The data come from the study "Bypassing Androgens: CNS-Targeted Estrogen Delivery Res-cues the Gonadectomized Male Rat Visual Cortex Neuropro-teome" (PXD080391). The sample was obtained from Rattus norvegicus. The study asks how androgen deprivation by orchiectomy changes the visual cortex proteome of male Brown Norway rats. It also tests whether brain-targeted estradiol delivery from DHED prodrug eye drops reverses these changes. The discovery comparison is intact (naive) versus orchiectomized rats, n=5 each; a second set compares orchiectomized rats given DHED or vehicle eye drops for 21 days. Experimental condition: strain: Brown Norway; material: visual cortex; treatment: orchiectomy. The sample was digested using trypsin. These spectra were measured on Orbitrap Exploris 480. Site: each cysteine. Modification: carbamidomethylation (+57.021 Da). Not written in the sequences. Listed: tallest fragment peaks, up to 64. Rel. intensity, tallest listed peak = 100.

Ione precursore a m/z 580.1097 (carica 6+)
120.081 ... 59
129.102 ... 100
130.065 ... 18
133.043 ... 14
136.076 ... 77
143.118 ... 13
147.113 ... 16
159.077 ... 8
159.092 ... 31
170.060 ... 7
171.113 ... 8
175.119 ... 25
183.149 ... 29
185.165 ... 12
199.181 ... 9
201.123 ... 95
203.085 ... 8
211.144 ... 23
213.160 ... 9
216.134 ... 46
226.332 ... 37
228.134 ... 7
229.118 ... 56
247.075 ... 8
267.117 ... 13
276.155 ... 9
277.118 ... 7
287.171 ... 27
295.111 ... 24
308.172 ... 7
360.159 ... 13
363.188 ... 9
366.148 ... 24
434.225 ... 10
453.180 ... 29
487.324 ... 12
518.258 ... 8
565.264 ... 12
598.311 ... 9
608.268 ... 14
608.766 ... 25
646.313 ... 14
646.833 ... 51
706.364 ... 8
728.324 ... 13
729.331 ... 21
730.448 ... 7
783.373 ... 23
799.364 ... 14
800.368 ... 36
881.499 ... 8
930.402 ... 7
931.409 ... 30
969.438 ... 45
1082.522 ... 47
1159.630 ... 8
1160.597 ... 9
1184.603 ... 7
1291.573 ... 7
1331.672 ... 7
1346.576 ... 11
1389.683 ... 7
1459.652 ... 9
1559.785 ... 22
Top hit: AVHGKDGKDYIFEVMDCSMPLIGEHQVEDR
Match confidence: high, 90%
Modified residues: only the fixed ones; Mass error: +4.0 ppm; Matched intensity: 33%; Bonds covered: 13 of 29; Precursor neutral mass: 3474.615 Da
Assignments:
120.081 ... 59 [immonium F]
129.102 ... 100 [?]
130.065 ... 18 [?]
133.043 ... 14 [immonium C(cam)]
136.076 ... 77 [immonium Y]
143.118 ... 13 [a2]
147.113 ... 16 [?]
159.077 ... 8 [?]
159.092 ... 31 [?]
170.060 ... 7 [?]
171.113 ... 8 [b2]
175.119 ... 25 [y1]
183.149 ... 29 [?]
185.165 ... 12 [?]
199.181 ... 9 [?]
201.123 ... 95 [?]
203.085 ... 8 [?]
211.144 ... 23 [?]
213.160 ... 9 [?]
216.134 ... 46 [?]
226.332 ... 37 [?]
228.134 ... 7 [?]
229.118 ... 56 [?]
247.075 ... 8 [?]
267.117 ... 13 [?]
276.155 ... 9 [?]
277.118 ... 7 [?]
287.171 ... 27 [?]
295.111 ... 24 [?]
308.172 ... 7 [b3]
360.159 ... 13 [int EVM]
363.188 ... 9 [?]
366.148 ... 24 [?]
434.225 ... 10 [?]
453.180 ... 29 [?]
487.324 ... 12 [?]
518.258 ... 8 [y4]
565.264 ... 12 [?]
598.311 ... 9 [y10(2+)]
608.268 ... 14 [?]
608.766 ... 25 [?]
646.313 ... 14 [y5]
646.833 ... 51 [y11(2+)]
706.364 ... 8 [?]
728.324 ... 13 [?]
729.331 ... 21 [?]
730.448 ... 7 [?]
783.373 ... 23 [y6]
799.364 ... 14 [?]
800.368 ... 36 [?]
881.499 ... 8 [?]
930.402 ... 7 [?]
931.409 ... 30 [?]
969.438 ... 45 [y8]
1082.522 ... 47 [y9]
1159.630 ... 8 [?]
1160.597 ... 9 [?]
1184.603 ... 7 [b11]
1291.573 ... 7 [?]
1331.672 ... 7 [b12]
1346.576 ... 11 [?]
1389.683 ... 7 [?]
1459.652 ... 9 [?]
1559.785 ... 22 [b14]